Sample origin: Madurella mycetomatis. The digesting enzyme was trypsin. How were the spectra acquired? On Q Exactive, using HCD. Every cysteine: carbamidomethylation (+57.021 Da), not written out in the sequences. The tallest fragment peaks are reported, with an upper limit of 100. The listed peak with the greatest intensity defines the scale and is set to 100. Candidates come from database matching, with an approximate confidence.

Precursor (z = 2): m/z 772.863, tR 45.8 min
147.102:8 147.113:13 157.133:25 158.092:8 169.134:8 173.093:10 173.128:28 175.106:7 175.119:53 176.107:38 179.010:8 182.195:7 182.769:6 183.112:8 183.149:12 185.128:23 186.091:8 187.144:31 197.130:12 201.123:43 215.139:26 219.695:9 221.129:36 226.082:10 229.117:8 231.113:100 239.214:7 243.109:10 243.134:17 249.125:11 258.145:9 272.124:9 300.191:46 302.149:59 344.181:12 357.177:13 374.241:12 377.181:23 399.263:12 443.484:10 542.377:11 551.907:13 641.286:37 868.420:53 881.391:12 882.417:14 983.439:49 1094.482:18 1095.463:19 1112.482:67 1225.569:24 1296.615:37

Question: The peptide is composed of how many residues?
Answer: It has 13 residues.

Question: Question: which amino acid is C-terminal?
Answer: R (arginine).

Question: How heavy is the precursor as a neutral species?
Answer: The expression (m/z − 1.00728) × 2 evaluates to 1543.711 Da.

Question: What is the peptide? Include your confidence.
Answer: FTALEDNLYTSDR
Match probability: 99%

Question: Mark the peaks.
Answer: 231.113: b2-H2O | 1112.482: y9 | 302.149: b3-H2O | 175.119: y1 | 868.420: y7 | 983.439: y8 | 1296.615: y11 | 641.286: y5 | 221.129: a2 | 215.139: int(LE-CO) | 157.133: int(AL-CO) | 1225.569: y10 | 185.128: int(AL) | 377.181: y3 | 1095.463: y9-NH3 | 1094.482: y9-H2O | 243.134: int(LE) | 249.125: b2 | 173.093: int(TA) | 158.092: y1-NH3

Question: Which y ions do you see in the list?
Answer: y1, y3, y5, y7, y8, y9, y10 and y11.

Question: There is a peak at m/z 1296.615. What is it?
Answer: You are looking at y11 at m/z 1296.615, which corresponds to the last 11 residues (ALEDNLYTSDR), charge 1+.